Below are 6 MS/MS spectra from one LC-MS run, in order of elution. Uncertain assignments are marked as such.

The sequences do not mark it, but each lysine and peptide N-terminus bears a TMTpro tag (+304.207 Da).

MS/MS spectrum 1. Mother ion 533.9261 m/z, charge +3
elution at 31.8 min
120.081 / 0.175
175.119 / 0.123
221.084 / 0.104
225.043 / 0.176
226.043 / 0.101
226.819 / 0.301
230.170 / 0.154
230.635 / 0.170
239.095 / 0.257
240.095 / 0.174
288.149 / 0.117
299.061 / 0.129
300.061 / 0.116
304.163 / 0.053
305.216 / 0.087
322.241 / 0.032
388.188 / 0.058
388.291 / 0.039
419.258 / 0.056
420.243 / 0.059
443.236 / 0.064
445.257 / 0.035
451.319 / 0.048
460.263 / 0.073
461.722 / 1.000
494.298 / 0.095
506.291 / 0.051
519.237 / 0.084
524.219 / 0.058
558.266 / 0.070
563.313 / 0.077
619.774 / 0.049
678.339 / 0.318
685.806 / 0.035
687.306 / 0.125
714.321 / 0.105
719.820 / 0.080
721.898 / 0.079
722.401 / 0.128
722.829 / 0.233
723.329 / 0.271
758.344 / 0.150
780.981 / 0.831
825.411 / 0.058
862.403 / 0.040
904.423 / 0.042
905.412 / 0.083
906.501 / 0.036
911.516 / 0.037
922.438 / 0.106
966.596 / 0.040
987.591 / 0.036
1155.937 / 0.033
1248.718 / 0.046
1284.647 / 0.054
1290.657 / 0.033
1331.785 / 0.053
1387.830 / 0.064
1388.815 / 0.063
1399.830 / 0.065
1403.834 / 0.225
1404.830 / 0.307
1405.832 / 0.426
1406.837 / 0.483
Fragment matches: 175.119 = y1; 304.163 = y2; 460.263 = y3; 230.635 = y3^2; 288.149 = y4^2; 388.188 = y6^2; 922.438 = y7; 461.722 = y7^2; 519.237 = y8^2; 619.774 = y11^2; 419.258 = b2; 506.291 = b3; 563.313 = b4; 678.339 = b5; 825.411 = b6; 443.236 = y3-NH3; 558.266 = y4-NH3; 687.306 = y5-NH3; 758.344 = y6-NH3; 904.423 = y7-H2O; 905.412 = y7-NH3; 120.081 = imm. F; 305.216 = intact tag
ID: GGSGN(+0.98)FAEDRER
Estimated confidence: 99%

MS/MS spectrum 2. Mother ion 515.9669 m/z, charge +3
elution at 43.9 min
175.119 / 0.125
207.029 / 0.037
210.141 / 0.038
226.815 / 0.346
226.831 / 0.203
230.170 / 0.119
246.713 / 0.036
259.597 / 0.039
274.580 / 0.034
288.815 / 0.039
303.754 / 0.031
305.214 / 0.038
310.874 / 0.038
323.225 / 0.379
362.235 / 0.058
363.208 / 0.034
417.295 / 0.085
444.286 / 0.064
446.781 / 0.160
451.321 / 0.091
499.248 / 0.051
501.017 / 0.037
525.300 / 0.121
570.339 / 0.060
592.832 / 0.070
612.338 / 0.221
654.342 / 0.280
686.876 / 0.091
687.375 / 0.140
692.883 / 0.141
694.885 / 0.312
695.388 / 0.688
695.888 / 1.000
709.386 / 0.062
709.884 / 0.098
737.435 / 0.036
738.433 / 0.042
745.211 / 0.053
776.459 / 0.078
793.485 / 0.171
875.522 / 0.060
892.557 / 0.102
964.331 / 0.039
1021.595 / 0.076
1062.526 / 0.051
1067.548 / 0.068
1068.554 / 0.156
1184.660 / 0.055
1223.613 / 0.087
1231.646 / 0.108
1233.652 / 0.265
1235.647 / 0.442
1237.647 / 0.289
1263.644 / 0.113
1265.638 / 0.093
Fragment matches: 175.119 = y1; 892.557 = y5; 446.781 = y5^2; 1021.595 = y6; 1184.660 = y7; 592.832 = y7^2; 362.235 = b1; 525.300 = b2; 654.342 = b3; 875.522 = y5-NH3; 305.214 = intact tag
ID: GYQ(+0.98)GEVKR
Estimated confidence: 50%

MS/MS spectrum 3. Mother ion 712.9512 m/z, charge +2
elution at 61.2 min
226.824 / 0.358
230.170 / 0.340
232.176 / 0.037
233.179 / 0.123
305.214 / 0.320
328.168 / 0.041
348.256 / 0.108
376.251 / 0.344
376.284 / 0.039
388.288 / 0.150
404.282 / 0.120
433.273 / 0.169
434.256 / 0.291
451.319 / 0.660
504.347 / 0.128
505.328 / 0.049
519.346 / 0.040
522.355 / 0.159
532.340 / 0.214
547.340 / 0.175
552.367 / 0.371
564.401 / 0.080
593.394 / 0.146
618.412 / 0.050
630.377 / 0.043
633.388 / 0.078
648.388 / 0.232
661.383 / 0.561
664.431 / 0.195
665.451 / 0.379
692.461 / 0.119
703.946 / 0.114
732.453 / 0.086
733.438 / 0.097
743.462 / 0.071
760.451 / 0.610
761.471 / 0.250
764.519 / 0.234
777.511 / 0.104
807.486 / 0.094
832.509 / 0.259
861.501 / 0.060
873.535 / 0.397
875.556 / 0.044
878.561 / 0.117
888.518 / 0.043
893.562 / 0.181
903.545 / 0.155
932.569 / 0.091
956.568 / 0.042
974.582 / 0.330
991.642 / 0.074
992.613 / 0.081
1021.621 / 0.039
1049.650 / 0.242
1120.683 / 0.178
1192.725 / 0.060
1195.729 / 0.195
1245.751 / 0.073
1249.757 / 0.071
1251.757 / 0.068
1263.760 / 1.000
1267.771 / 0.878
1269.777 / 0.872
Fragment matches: 451.319 = y1; 564.401 = y2; 807.486 = y4; 1021.621 = y6; 404.282 = b1; 505.328 = b2; 618.412 = b3; 732.453 = b4; 861.501 = b5; 974.582 = b6; 903.545 = y5-NH3; 956.568 = b6-H2O; 376.284 = a1; 703.946 = prec-H2O^2; 305.214 = intact tag
ID: VTLNEIK
Estimated confidence: 50%
Alternatives: VTLN(+0.98)QIK (15%); EITIAAAK (10%)
The fragments do not clearly separate these candidates.

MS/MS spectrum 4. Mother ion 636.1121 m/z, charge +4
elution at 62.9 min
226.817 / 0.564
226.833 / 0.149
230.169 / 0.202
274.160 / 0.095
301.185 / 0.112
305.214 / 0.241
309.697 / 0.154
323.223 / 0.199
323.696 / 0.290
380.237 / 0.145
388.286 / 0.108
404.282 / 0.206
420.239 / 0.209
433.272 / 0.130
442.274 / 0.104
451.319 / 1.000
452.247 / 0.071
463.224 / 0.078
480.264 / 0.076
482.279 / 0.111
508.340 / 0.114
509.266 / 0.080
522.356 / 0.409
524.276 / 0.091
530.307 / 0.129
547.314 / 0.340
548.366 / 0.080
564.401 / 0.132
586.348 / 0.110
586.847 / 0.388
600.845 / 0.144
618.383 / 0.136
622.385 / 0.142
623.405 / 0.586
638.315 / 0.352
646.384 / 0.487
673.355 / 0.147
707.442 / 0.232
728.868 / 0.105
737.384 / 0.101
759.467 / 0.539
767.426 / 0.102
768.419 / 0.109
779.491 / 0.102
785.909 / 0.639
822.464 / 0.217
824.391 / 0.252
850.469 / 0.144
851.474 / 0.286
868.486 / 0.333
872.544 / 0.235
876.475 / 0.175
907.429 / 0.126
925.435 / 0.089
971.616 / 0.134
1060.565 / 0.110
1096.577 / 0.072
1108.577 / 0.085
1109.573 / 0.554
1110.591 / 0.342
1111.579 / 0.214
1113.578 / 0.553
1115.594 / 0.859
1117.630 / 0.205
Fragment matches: 451.319 = y1; 508.340 = y2; 707.442 = y4; 822.464 = y5; 480.264 = y6^2; 1060.565 = y7; 673.355 = y10^2; 737.384 = y11^2; 785.909 = y12^2; 524.276 = y12^3; 433.272 = b1; 547.314 = b2; 646.384 = b3; 759.467 = b4; 872.544 = b5; 971.616 = b6; 728.868 = y11-NH3^2; 618.383 = a3; 305.214 = intact tag
ID: QNVLLVPQEGVTHN(+0.98)AQGK
Estimated confidence: 98%

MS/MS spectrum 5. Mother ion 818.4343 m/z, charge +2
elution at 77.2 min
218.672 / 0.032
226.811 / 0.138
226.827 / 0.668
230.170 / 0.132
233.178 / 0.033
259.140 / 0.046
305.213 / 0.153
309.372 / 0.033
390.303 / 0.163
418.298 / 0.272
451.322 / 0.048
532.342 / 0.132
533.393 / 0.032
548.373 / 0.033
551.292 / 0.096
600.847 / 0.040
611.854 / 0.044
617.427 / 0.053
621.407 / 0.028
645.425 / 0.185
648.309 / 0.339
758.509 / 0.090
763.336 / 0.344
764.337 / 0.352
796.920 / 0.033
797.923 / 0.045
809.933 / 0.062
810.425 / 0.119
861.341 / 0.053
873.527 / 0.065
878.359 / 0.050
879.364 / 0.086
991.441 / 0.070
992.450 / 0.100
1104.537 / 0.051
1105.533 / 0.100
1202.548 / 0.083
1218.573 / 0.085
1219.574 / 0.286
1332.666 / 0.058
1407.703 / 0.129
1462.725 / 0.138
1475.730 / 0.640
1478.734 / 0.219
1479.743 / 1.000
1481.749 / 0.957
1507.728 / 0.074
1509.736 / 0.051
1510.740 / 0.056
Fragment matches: 551.292 = y4; 648.309 = y5; 763.336 = y6; 878.359 = y7; 991.441 = y8; 1104.537 = y9; 1218.573 = y10; 418.298 = b1; 532.342 = b2; 645.425 = b3; 758.509 = b4; 873.527 = b5; 259.140 = y2-NH3; 861.341 = y7-NH3; 390.303 = a1; 617.427 = a3; 305.213 = intact tag
ID: INLLDDN(-17.03)QFTR
Estimated confidence: 70%

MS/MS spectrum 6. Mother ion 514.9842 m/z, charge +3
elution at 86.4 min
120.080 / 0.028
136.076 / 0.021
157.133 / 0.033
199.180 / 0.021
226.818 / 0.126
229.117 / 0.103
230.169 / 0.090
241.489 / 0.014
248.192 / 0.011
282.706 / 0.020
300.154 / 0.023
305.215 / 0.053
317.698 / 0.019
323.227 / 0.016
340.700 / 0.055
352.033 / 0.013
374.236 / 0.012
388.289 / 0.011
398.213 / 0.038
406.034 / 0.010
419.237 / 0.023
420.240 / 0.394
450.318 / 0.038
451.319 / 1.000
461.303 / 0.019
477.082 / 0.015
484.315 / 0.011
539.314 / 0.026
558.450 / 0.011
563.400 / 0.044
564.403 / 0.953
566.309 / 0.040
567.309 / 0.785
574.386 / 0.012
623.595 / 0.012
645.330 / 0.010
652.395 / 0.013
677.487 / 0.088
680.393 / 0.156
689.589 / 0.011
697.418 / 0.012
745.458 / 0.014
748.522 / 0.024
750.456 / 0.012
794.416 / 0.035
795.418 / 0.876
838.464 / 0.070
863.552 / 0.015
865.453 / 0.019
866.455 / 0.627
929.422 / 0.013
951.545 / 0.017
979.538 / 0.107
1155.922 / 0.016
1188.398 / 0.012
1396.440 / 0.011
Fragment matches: 451.319 = y1; 564.403 = y2; 282.706 = y2^2; 677.487 = y3; 748.522 = y4; 863.552 = y5; 420.240 = b1; 567.309 = b2; 680.393 = b3; 795.418 = b4; 866.455 = b5; 979.538 = b6; 539.314 = a2; 652.395 = a3; 838.464 = a5; 951.545 = a6; 229.117 = int. ID; 300.154 = int. IDA; 120.080 = imm. F; 305.215 = intact tag
ID: N(+0.98)FIDAIIK
Estimated confidence: 99%

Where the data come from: Enzyme: trypsin. Which instrument? Orbitrap Fusion Lumos.